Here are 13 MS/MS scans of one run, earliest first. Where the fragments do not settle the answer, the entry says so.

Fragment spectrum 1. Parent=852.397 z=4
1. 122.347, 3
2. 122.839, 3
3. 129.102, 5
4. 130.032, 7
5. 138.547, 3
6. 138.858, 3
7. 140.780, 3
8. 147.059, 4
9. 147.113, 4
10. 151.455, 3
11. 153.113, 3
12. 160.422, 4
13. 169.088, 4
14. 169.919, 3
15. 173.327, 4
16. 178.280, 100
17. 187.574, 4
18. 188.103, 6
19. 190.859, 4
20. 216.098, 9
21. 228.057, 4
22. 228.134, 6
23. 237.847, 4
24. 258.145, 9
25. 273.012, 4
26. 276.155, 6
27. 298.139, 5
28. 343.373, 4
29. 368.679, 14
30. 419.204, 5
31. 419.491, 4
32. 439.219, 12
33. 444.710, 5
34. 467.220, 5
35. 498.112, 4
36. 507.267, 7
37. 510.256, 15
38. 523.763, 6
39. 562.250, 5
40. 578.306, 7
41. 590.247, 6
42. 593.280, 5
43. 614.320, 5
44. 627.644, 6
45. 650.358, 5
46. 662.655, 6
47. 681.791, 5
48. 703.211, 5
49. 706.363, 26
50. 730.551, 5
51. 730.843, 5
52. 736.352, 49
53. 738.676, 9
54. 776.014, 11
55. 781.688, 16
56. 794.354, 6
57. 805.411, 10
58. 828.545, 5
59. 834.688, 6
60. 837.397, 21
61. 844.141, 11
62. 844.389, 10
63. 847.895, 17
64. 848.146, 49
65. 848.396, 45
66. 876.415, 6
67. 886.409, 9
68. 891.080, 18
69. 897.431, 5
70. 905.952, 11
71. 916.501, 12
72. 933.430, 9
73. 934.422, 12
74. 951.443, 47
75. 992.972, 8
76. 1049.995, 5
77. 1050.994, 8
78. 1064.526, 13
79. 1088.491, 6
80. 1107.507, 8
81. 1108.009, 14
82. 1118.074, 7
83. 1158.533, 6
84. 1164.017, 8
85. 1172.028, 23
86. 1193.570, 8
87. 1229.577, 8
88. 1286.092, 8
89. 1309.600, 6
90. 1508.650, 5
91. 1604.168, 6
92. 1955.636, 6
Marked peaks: y1 147.113, y2 276.155, y3 439.219, y4 510.256, y6 736.352, y6(2+) 368.679, y7 837.397, y7(2+) 419.204, y8 951.443, y9 1064.526, y10 1193.570, b3 228.134, b6 507.267, b7 578.306, b8 706.363, b10 916.501, b15(2+) 805.411, b17(2+) 905.952, b18(2+) 992.972, b19(2+) 1049.995, b20(2+) 1107.507, b20(3+) 738.676, b21(2+) 1172.028, b21(3+) 781.688, b24(3+) 891.080, y1-H2O 129.102, y2-H2O 258.145, y8-H2O 933.430, y8-NH3 934.422, y8-H2O(2+) 467.220, y9-H2O(2+) 523.763, b17-NH3(2+) 897.431, precursor-H2O(4+) 847.895, precursor-NH3(4+) 848.146, int. NT-CO 188.103, int. NT 216.098, int. PEA 298.139, int. PEAYE 590.247, precursor-NH3(4+) 13C 848.396, b20(2+) 13C 1108.009
Candidate: LGGAAHAQPIKLDYC[+71.0371]SNC[+71.0371]NDELNTPEAYEK (confidence 90%)
Organism: Bacillus subtilis

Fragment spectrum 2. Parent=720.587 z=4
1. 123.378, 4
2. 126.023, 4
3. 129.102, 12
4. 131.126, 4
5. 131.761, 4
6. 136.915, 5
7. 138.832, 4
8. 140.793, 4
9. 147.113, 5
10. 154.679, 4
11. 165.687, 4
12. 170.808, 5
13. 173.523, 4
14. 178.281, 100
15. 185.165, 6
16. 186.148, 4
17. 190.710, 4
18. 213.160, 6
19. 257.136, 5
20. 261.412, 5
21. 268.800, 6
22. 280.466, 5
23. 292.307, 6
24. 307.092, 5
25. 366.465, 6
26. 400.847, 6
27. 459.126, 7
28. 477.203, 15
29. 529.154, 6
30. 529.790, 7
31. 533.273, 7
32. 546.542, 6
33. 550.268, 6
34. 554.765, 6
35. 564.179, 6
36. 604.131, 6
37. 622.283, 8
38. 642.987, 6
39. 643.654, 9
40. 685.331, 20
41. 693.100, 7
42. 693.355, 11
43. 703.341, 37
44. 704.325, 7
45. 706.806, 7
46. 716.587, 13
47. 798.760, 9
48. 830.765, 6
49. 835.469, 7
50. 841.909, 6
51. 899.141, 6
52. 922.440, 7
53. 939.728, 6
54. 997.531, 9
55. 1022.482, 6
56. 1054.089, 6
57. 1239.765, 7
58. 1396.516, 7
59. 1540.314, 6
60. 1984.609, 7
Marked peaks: -
Candidate: unidentified

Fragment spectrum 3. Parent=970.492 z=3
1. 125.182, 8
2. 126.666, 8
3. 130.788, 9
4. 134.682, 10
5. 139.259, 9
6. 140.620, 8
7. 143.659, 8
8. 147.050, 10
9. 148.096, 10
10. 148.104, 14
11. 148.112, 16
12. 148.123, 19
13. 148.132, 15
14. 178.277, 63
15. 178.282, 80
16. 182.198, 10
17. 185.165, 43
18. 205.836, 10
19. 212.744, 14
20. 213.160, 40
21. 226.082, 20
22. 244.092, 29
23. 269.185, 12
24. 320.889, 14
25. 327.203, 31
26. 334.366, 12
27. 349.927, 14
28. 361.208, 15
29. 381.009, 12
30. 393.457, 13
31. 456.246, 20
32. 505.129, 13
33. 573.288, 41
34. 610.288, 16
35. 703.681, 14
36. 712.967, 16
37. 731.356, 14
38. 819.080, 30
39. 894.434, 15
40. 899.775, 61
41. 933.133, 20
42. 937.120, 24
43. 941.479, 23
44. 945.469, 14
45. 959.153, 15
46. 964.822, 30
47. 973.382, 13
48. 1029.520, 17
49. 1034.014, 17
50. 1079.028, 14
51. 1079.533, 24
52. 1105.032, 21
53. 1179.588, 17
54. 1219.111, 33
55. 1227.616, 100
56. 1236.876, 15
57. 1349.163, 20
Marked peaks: -
Candidate: unidentified

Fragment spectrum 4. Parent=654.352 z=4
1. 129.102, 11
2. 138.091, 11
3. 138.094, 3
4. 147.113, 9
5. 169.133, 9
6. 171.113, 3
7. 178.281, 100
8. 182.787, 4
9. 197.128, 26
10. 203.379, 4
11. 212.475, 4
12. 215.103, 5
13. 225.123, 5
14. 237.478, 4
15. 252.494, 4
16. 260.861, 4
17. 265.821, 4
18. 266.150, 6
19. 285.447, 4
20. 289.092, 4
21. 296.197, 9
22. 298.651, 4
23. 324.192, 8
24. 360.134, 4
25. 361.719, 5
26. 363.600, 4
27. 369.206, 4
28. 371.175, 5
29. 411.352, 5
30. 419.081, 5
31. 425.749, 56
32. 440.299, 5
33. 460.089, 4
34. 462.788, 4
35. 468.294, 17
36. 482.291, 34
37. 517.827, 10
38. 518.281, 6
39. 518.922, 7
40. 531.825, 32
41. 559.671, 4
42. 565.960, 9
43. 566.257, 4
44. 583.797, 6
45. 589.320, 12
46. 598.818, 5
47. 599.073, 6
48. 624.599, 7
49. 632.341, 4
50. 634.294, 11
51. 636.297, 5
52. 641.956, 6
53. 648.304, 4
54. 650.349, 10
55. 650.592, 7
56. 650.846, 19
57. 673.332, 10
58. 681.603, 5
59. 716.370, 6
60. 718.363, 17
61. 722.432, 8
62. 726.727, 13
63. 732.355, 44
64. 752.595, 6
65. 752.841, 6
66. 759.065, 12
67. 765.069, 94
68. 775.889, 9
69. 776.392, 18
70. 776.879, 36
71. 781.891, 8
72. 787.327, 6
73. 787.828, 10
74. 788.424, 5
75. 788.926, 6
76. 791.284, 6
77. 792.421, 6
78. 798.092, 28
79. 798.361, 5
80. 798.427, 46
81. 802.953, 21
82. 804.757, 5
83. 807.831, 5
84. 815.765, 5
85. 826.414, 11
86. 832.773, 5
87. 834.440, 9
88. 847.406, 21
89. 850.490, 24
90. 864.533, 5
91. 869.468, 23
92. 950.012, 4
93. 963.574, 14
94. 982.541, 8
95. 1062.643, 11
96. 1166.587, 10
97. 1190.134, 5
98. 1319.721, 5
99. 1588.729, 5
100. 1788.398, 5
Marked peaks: y1 147.113, y13(2+) 776.879, y14(2+) 826.414, y22(3+) 834.440, b2 171.113, b4 440.299, b7 722.432, b7(2+) 361.719, b8 850.490, b8(2+) 425.749, b9 963.574, b9(2+) 482.291, b10 1062.643, b10(2+) 531.825, y1-H2O 129.102, y6-H2O 718.363, int. VPV 296.197, int. PVC[+71.0371] 371.175
Candidate: IGIRPGQQIVPVC[+71.0371]PFTTM[+15.9949]ANEKK (confidence 85%)
Organism: Bacillus subtilis

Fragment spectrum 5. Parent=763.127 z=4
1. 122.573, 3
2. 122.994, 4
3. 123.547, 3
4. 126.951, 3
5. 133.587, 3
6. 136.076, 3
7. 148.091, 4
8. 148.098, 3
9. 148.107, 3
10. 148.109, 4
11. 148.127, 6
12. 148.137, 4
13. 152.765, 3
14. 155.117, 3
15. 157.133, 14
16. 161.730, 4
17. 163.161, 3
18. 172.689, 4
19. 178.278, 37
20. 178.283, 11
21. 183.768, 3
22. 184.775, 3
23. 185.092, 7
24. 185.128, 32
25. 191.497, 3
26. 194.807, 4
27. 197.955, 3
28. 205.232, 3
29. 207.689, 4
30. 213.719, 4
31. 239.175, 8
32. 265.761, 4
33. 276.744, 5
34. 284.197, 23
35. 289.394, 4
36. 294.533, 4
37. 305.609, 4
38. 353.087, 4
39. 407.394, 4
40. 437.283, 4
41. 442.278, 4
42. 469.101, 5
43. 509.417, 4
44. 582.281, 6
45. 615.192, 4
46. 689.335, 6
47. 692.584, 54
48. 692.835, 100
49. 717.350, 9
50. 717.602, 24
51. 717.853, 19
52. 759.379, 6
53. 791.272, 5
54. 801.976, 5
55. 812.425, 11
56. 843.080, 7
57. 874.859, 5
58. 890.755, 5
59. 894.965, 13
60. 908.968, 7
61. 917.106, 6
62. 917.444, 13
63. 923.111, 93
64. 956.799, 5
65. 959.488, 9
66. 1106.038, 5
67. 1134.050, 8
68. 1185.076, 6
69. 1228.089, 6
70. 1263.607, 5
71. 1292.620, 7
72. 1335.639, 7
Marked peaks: -
Candidate: unassigned

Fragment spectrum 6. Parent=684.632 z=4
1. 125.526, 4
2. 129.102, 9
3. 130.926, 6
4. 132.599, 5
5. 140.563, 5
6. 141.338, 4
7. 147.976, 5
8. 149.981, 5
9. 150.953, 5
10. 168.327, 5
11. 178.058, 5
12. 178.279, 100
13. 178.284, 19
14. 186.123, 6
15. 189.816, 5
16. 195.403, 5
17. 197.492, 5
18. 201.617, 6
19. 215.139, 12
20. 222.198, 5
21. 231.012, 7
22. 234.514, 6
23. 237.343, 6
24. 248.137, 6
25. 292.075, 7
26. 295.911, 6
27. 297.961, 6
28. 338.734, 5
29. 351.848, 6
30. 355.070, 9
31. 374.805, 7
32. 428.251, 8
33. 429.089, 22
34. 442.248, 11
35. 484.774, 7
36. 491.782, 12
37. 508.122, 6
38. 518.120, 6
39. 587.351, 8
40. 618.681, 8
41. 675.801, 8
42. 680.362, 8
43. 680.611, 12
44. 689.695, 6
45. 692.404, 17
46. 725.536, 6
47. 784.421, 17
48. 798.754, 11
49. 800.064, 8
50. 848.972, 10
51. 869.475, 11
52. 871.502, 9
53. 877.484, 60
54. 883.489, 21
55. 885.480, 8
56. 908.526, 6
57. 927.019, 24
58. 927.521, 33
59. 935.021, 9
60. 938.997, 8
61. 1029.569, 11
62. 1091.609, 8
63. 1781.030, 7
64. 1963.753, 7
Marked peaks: -
Candidate: no confident match

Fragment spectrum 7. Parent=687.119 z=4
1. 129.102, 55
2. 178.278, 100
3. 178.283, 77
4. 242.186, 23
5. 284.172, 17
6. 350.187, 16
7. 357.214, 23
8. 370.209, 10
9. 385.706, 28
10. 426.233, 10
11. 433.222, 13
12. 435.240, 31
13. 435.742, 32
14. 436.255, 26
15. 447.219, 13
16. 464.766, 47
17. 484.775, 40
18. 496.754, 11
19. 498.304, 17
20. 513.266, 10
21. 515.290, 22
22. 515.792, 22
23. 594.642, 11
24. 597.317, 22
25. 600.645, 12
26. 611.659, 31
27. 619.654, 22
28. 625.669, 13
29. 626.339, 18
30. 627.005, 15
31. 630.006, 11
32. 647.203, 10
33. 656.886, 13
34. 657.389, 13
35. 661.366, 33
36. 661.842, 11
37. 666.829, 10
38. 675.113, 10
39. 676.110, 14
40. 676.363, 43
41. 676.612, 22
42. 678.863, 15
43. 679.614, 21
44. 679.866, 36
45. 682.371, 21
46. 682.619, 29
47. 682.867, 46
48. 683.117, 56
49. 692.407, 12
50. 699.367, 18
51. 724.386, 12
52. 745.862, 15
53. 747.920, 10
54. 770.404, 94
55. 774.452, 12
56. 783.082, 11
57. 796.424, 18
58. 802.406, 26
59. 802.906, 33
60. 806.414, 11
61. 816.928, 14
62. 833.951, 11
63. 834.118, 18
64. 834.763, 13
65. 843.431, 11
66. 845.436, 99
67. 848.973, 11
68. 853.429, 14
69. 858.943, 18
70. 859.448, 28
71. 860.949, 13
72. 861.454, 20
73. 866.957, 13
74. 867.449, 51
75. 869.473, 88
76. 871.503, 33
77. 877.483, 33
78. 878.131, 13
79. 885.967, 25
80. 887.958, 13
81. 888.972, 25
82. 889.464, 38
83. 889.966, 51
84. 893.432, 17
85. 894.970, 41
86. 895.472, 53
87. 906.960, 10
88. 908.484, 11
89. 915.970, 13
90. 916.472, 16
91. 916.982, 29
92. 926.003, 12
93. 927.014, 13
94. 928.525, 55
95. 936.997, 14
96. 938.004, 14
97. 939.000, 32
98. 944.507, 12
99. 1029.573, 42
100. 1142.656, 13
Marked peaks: -
Candidate: none found

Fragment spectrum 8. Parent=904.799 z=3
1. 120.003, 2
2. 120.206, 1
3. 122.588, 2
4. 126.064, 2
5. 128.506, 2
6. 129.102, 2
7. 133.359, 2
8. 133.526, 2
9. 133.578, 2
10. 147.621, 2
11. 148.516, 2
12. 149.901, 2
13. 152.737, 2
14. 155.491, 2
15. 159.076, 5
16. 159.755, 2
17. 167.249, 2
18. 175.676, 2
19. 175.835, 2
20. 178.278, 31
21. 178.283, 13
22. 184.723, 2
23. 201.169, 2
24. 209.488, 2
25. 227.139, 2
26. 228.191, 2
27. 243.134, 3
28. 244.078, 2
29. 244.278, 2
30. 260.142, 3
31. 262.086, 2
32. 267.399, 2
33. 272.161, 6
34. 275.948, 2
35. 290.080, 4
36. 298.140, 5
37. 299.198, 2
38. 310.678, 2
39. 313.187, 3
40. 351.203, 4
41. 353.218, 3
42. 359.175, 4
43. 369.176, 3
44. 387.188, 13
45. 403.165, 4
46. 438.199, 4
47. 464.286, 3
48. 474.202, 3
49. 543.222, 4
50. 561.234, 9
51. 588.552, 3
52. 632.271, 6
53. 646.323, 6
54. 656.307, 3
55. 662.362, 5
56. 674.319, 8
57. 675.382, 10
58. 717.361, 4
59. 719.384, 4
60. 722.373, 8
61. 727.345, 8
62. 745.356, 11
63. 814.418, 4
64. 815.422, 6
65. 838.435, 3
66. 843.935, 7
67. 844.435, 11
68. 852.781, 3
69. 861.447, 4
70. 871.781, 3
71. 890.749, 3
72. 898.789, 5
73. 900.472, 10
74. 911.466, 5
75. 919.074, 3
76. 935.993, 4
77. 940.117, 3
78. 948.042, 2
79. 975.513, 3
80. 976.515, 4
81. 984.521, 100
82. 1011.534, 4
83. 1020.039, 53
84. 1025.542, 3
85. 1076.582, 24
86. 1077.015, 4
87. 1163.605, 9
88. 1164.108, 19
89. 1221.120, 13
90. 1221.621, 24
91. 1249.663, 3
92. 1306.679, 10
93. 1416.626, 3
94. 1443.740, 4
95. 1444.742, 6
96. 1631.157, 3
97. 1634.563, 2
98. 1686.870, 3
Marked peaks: y3 351.203, y4 464.286, y6 675.382, y8 861.447, y11 1249.663, y12 1306.679, y13 1443.740, y13(2+) 722.373, y15(2+) 815.422, y16 1686.870, y16(2+) 843.935, y17(2+) 900.472, y18(2+) 935.993, y19(2+) 984.521, y20(2+) 1020.039, y21(2+) 1076.582, y22(2+) 1163.605, y23(2+) 1221.120, y23(3+) 814.418, b2 159.076, b3 272.161, b4 387.188, b5 561.234, b6 674.319, b7 745.356, y1-H2O 129.102, y19-H2O(2+) 975.513, y20-NH3(2+) 1011.534, b4-H2O 369.176, b5-H2O 543.222, b6-H2O 656.307, b7-H2O 727.345, a6 646.323, a7 717.361, precursor-H2O(3+) 898.789, int. DC[+71.0371]-CO 262.086, int. DC[+71.0371] 290.080, int. LAPA 353.218, int. C[+71.0371]LA 359.175, int. IDC[+71.0371] 403.165, int. DC[+71.0371]LA 474.202, y16(2+) 13C 844.435, y22(2+) 13C 1164.108, y23(2+) 13C 1221.621, y13 13C 1444.742
Candidate: TGIDC[+71.0371]LAPALGSVHGPYKGEPNLGFK (confidence 90%)
Organism: Bacillus subtilis

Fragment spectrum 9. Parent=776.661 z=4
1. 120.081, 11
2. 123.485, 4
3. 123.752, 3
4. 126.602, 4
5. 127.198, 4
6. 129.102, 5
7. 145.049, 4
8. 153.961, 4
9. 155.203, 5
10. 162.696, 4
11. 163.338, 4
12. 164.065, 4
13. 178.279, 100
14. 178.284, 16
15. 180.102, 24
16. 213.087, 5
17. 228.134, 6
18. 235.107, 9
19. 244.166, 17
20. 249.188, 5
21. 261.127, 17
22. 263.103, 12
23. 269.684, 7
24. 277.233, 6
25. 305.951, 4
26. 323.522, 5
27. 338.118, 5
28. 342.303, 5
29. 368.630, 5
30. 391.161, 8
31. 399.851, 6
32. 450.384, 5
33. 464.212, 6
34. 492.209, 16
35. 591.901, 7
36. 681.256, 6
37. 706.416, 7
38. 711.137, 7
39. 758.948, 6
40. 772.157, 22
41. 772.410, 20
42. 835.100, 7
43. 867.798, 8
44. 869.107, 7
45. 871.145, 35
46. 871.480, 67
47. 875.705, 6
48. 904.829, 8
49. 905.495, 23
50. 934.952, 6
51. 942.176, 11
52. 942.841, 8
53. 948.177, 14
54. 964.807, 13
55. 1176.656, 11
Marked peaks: -
Candidate: unknown

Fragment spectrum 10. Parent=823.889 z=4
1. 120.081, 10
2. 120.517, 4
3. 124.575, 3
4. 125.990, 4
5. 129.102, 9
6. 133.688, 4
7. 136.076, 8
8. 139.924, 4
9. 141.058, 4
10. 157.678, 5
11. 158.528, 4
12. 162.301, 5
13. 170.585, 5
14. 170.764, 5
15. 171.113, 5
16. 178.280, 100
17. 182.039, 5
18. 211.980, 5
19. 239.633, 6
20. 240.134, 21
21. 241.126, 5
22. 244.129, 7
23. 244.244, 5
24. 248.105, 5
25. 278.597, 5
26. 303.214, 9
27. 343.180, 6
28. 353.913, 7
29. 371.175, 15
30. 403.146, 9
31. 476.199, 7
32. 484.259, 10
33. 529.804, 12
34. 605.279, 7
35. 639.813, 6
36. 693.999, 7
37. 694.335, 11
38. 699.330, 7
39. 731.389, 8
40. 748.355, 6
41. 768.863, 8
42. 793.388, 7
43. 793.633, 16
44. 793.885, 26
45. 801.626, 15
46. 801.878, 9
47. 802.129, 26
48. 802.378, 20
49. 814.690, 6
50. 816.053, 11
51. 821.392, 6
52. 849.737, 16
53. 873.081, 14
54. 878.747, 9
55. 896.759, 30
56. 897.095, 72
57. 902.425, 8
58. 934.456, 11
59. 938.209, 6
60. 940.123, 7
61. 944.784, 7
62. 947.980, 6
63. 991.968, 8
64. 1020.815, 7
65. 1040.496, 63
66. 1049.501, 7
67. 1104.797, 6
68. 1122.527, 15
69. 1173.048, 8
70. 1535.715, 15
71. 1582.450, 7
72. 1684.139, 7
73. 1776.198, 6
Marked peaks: y2 303.214, y13 1535.715, y17(2+) 991.968, y18(2+) 1040.496, y18(3+) 693.999, y19(3+) 748.355, y23(3+) 873.081, y24(3+) 896.759, y25(3+) 934.456, b2 171.113, b5 605.279, b21(2+) 1173.048, y1-H2O 129.102, int. AAT 244.129, immonium F 120.081, immonium Y 136.076, y18(3+) 13C 694.335, y24(3+) 13C 897.095
Candidate: IGC[+71.0371]M[+15.9949]IAATTTYPMTSKPEDVFAAMENERK (confidence 90%)
Organism: Bacillus subtilis

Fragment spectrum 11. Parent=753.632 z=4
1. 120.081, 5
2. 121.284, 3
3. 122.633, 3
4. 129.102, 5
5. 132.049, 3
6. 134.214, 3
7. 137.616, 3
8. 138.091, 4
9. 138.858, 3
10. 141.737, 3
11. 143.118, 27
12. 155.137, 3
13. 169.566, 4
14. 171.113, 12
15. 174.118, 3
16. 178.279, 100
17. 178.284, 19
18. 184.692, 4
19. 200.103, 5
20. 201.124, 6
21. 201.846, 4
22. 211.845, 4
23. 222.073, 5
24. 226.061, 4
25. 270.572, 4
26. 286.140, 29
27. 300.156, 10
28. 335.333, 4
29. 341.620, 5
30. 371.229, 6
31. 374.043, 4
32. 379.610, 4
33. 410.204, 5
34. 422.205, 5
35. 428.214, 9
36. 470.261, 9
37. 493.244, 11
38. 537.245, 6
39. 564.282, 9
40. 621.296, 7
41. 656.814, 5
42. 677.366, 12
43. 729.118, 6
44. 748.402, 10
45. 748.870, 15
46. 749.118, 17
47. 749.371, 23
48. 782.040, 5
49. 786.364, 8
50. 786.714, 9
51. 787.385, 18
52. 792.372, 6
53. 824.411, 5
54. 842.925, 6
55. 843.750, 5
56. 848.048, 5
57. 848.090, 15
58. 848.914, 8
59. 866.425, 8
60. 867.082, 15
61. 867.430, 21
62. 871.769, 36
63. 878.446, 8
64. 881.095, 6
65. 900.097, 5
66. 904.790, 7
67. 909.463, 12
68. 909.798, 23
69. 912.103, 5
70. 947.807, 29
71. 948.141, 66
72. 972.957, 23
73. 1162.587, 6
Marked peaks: -
Candidate: not identified

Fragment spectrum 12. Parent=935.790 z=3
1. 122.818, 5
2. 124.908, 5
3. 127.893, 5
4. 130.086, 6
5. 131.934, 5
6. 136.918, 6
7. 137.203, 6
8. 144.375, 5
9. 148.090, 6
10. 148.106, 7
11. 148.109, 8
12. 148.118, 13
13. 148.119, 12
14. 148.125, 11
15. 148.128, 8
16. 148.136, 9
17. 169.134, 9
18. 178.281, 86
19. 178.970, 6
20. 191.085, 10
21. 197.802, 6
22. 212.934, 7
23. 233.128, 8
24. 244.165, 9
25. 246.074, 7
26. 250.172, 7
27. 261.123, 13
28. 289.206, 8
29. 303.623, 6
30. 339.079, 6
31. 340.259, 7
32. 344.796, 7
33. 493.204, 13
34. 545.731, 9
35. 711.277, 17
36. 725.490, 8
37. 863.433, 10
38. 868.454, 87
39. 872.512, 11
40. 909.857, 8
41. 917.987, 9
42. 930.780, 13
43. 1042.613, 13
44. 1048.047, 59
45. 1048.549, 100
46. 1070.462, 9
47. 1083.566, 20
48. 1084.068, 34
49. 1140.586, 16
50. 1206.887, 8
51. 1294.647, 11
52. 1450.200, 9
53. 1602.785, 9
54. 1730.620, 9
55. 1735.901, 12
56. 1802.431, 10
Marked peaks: y8 872.512, y10 1042.613, y16 1735.901, y16(2+) 868.454, y17(2+) 917.987, y19(2+) 1048.047, y20(2+) 1083.566, y21(2+) 1140.586, b7 711.277, b10 1070.462, y1-NH3 130.086, a2 191.085, y19(2+) 13C 1048.549, y20(2+) 13C 1084.068
Candidate: SMSGYNAPYVPGWDTHGLPIETALTK (confidence 90%)
Mods: none
Molecular formula: C127H189N31O39S
Organism: Bacillus subtilis

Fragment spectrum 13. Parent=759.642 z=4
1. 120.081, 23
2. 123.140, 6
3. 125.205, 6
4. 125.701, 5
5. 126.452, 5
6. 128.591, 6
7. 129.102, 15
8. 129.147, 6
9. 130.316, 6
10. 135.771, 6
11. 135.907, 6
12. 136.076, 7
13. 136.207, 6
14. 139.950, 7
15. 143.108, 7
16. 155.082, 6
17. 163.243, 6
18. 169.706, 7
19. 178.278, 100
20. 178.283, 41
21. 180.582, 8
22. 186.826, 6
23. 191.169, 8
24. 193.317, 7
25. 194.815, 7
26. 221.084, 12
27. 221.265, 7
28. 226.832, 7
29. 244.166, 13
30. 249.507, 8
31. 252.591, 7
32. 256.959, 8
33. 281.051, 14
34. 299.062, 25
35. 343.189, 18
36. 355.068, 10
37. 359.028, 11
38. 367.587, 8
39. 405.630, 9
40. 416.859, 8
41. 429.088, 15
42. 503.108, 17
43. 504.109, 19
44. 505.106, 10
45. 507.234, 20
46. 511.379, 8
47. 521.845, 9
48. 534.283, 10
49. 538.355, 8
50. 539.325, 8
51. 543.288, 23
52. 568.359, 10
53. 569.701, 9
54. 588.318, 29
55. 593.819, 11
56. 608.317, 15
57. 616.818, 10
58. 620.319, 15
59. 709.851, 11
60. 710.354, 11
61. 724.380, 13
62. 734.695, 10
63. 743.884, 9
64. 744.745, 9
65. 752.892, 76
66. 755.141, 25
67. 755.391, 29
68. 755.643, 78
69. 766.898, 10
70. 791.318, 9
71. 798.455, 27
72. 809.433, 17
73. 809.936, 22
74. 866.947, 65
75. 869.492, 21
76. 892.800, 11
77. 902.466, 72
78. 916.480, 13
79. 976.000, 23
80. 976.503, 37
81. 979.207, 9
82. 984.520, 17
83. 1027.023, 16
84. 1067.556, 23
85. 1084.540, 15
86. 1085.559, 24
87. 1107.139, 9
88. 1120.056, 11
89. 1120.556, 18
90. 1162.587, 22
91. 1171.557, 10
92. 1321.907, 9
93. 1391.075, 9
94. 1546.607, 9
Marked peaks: y2 244.166, y10 1162.587, y13(2+) 724.380, y14(2+) 752.892, y15(2+) 809.433, y16(2+) 866.947, y17(2+) 902.466, y18(2+) 976.000, b5 588.318, b6(2+) 343.189, b7 798.455, b8 869.492, b9 984.520, b10 1085.559, b10(2+) 543.288, b11(2+) 616.818, b13(2+) 709.851, y1-H2O 129.102, y14-H2O(2+) 743.884, b10-H2O 1067.556, b10-H2O(2+) 534.283, precursor-H2O(4+) 755.141, precursor-NH3(4+) 755.391, immonium F 120.081, b13(2+) 13C 710.354, precursor-NH3(4+) 13C 755.643, y15(2+) 13C 809.936, y18(2+) 13C 976.503
Candidate: KAQM[Oxidation]LPLADTFADIGATIADNFQTNKPK (confidence 99%)
Mods: oxidation on M4
Molecular formula: C134H215N35O43S
Organism: Bacillus subtilis

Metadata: The sample comes from Bacillus subtilis subsp. subtilis str. 168. In-cell crosslinking mass spectrometry with the cleavable crosslinker DSSO was used to map protein-protein interactions in Bacillus subtilis. For this dataset the soluble proteome of crosslinked cells was separated by protein size exclusion chromatography into pools, each digested, with crosslinked peptides enriched and fractionated by cation exchange and peptide size exclusion chromatography before LC-MS; results were used to validate AlphaFold-Multimer models. Experimental condition: strain: 168; material: cells, soluble proteome; treatment: in-cell crosslinking with DSSO; extract: crosslinked peptides enriched by cation exchange and size exclusion chromatography. The digestion used trypsin. Mass spectrometer: Orbitrap Fusion Lumos.